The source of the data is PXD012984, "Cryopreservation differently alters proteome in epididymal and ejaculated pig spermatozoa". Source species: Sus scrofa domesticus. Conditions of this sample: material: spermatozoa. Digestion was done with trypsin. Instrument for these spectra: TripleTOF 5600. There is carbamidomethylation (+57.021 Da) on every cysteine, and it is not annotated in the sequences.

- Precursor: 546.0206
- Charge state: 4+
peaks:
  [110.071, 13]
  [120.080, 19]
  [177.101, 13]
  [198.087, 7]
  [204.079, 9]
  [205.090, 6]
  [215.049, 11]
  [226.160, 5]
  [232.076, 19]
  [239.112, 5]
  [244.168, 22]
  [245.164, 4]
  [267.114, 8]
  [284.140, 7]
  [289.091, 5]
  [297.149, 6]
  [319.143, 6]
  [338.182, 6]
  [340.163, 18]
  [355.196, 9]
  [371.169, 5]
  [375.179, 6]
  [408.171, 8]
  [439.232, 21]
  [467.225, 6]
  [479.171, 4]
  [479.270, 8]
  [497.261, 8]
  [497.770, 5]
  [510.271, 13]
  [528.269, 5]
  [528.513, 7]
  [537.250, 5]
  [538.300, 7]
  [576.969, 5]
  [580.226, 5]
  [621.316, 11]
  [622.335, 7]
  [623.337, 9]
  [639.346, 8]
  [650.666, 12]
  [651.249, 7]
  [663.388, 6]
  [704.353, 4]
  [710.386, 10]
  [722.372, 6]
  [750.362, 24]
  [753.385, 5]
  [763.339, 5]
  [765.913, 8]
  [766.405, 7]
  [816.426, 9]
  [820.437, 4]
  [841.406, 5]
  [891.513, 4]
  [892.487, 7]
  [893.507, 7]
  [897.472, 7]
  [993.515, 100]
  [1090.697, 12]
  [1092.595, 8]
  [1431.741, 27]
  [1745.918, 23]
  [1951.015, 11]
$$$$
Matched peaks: 110.071 is immonium H, 120.080 is immonium F, 204.079 is a2+, 232.076 is b2+, 244.168 is y2+, 284.140 is internal PW, 289.091 is b3+, 319.143 is internal GFN, 338.182 is internal THV, 340.163 is internal TTH, 355.196 is y3-H2O+, 371.169 is internal PWS, 439.232 is internal VTTH, 467.225 is internal SLHE, 479.171 is internal CGFN, 497.261 is y8++, 510.271 is y4+, 621.316 is internal PWSLH, 650.666 is y17+++, 651.249 is b6+, 710.386 is y6+, 750.362 is internal PWSLHE, 765.913 is y13++, 816.426 is y14++, 993.515 is y8+, 1092.595 is y9+, 1431.741 is y12+, 1745.918 is y15+
Likeliest peptide: ACGFNTVTTHVPWSLHEPK
Assignment confidence: confident
PTMs: only the fixed ones
Formula: C98H145N27O28S
Calculated monoisotopic mass: 2180.0473 Da
Bonds covered: 11 of 18
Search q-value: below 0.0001
Protein's organism: Sus scrofa
Residues whose order the peaks leave open: A1-C2, T8-H10, P12-W13, S14-L15, H16-E17, P18-K19